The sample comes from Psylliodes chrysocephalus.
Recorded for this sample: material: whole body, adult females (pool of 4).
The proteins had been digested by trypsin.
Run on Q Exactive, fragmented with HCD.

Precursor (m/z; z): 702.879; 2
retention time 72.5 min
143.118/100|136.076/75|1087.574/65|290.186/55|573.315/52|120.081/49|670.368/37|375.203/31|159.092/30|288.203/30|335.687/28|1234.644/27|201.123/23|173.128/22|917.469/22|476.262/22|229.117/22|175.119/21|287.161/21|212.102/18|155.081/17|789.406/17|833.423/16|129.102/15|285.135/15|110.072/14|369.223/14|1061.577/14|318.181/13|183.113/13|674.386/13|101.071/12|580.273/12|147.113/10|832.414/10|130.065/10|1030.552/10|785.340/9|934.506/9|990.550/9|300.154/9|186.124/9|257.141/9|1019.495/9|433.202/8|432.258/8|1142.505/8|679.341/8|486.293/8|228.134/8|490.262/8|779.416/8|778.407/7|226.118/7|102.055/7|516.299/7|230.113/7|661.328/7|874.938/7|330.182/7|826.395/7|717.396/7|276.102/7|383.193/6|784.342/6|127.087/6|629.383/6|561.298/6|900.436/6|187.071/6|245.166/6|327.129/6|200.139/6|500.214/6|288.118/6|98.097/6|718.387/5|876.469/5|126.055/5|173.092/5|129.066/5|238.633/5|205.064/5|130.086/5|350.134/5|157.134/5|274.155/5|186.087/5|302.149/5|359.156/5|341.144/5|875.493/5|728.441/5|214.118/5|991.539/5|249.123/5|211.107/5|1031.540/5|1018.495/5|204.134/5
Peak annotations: {"175.119": "y(1) +R", "432.258": "y(4) +SVA", "561.298": "y(5) +E", "674.386": "y(6) +L", "789.406": "y(7) +D", "917.469": "y(8) +Q", "1030.552": "y(9) +L", "1087.574": "y(10) +G", "1234.644": "y(11) +F", "318.181": "b(2) +(cam)-IF", "375.203": "b(3) +G", "900.436": "y(8)-NH3", "143.118": "a(1)", "290.186": "a(2)", "101.071": "immonium Q", "102.055": "immonium E", "120.081": "immonium F"}
Peptide: (cam)-IFGLQDLESVAR
How sure: 80%
Close rivals: none found